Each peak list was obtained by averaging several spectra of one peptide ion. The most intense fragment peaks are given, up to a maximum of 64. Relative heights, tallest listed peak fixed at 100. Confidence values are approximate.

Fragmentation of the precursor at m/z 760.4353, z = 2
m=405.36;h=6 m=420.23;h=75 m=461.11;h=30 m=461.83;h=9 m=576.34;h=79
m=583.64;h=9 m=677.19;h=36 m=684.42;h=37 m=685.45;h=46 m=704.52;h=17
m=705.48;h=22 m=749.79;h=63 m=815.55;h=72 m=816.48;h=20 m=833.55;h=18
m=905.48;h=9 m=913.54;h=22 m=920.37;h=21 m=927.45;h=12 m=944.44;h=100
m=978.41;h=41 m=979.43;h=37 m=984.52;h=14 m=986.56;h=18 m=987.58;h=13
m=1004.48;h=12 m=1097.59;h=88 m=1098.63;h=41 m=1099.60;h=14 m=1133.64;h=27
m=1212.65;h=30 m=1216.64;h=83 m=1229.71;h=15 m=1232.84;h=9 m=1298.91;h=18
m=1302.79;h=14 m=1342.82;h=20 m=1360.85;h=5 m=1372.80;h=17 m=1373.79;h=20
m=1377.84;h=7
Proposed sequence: (itraq8)-VGDEVTVEVLR [99%]
Modifications: an iTRAQ 8-plex tag on the N-terminus
Chemical formula: C59[13C]7H114N17[15N]O22
Calculated monoisotopic mass: 1518.8560 Da
Intensity explained: 34%
Bonds covered: 7 of 10
From protein: Protease Do-like 1, chloroplastic (DEGP1, O22609)
Taxon: Arabidopsis thaliana
Order not fixed by the main ion series: V1-G2, V5-T6, L10-R11
Ions assigned:
m=405.36;h=6[unassigned] m=420.23;h=75[unassigned] m=461.11;h=30[b2+] m=461.83;h=9[unassigned] m=576.34;h=79[b3+]
m=583.64;h=9[unassigned] m=677.19;h=36[unassigned] m=684.42;h=37[unassigned] m=685.45;h=46[unassigned] m=704.52;h=17[unassigned]
m=705.48;h=22[b4+] m=749.79;h=63[unassigned] m=815.55;h=72[y7+] m=816.48;h=20[y7+ M+1] m=833.55;h=18[unassigned]
m=905.48;h=9[b6+] m=913.54;h=22[unassigned] m=920.37;h=21[unassigned] m=927.45;h=12[y8-NH3+] m=944.44;h=100[y8+]
m=978.41;h=41[unassigned] m=979.43;h=37[unassigned] m=984.52;h=14[unassigned] m=986.56;h=18[b7-H2O+] m=987.58;h=13[b7-H2O+ M+1]
m=1004.48;h=12[b7+] m=1097.59;h=88[unassigned] m=1098.63;h=41[unassigned] m=1099.60;h=14[unassigned] m=1133.64;h=27[b8+]
m=1212.65;h=30[unassigned] m=1216.64;h=83[unassigned] m=1229.71;h=15[unassigned] m=1232.84;h=9[b9+] m=1298.91;h=18[unassigned]
m=1302.79;h=14[unassigned] m=1342.82;h=20[unassigned] m=1360.85;h=5[unassigned] m=1372.80;h=17[unassigned] m=1373.79;h=20[unassigned]
m=1377.84;h=7[unassigned]

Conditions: The sample originates from Arabidopsis thaliana. How were the ions fragmented? By CID. Fragment tolerance: 0.5 m/z.